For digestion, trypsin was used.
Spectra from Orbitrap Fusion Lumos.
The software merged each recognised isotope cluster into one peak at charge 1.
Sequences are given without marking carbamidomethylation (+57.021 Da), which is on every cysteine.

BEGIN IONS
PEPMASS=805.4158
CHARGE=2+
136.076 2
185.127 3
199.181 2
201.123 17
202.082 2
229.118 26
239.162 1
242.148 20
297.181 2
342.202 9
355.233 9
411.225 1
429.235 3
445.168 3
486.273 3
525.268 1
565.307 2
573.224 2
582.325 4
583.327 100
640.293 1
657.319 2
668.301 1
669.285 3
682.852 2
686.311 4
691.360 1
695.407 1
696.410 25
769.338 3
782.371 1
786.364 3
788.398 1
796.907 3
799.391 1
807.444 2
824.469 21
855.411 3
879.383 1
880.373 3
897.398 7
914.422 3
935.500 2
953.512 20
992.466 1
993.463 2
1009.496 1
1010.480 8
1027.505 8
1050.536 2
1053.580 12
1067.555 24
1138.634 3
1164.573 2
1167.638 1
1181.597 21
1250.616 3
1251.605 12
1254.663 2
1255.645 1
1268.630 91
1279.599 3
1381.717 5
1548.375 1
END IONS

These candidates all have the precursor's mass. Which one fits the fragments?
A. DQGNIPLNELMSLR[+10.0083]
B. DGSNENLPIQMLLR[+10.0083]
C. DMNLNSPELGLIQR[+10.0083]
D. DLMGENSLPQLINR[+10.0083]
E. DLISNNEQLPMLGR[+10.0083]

Option: E; peptide: DLISNNEQLPMLGR[+10.0083]. b and y ions matched to peaks: 1 for A, 1 for B, 1 for C, 4 for D and 20 for E.

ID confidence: 0.99
Fragment annotation:
583.327 y5
1268.630 y11
229.118 b2
696.410 y6
1067.555 y9
824.469 y7
1181.597 y10
953.512 y8
242.148 y2
201.123 a2
1251.605 y11-NH3
342.202 b3
355.233 y3
1010.480 b9-NH3
1027.505 b9
897.398 b8-NH3
1381.717 y12
429.235 b4
914.422 b8
185.127 y1
1250.616 y11-H2O
769.338 b7-NH3
486.273 y4
786.364 b7
796.907 prec-NH3 2+
445.168 int(SNNE)
1164.573 y10-NH3
935.500 y8-H2O
657.319 b6
682.852 y12-NH3 2+
202.082 int(SN)
1050.536 y9-NH3
807.444 y7-NH3
691.360 y12 2+
1009.496 b9-H2O
640.293 b6-NH3
411.225 b4-H2O
525.268 b5-H2O